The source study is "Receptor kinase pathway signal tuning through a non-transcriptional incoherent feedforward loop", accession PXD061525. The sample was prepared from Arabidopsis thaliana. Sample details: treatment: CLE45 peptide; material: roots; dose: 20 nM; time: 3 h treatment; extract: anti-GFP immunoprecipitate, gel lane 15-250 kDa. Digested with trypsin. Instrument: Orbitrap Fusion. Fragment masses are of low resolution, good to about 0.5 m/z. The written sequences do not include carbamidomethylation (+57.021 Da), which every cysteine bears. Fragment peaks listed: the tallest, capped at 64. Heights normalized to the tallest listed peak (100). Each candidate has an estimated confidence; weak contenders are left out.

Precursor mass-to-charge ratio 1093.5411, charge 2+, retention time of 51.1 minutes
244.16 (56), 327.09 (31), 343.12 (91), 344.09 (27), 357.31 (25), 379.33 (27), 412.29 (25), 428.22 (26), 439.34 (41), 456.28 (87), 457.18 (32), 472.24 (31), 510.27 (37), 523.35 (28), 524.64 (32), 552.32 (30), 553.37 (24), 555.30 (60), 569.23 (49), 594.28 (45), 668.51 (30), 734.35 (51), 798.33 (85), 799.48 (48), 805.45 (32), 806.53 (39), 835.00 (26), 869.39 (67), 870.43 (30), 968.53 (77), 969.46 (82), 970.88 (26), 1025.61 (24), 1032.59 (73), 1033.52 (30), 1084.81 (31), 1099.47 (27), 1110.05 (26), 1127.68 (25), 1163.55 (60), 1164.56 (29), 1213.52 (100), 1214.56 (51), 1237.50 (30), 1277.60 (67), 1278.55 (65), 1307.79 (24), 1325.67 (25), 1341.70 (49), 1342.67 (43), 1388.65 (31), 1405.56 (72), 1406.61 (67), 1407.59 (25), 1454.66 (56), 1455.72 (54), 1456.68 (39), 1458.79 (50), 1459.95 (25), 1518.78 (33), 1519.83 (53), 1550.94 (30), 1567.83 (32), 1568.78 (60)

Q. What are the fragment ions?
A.
  327.09 b_3
  379.33 y_3
  428.22 a_4
  456.28 b_4
  457.18 b_4 iso1
  523.35 y_5
  555.30 b_5
  594.28 y_6
  668.51 b_6
  798.33 y_8
  799.48 y_8 iso1
  869.39 y_9
  870.43 y_9 iso1
  1032.59 y_10
  1033.52 y_10 iso1
  1084.81 parent-H2O 2+
  1163.55 y_11
  1164.56 y_11 iso1
  1277.60 y_12
  1278.55 y_12 iso1
  1388.65 b_12
  1405.56 y_13
  1406.61 y_13 iso1
  1518.78 y_14

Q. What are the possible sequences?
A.
* VLNEVLLQNMYAGFAGSM[Oxidation]GR (99%)

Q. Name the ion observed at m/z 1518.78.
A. Assignment for m/z 1518.78: y_14, i.e. the last 14 residues (LQNMYAGFAGSMGR), charge 1+.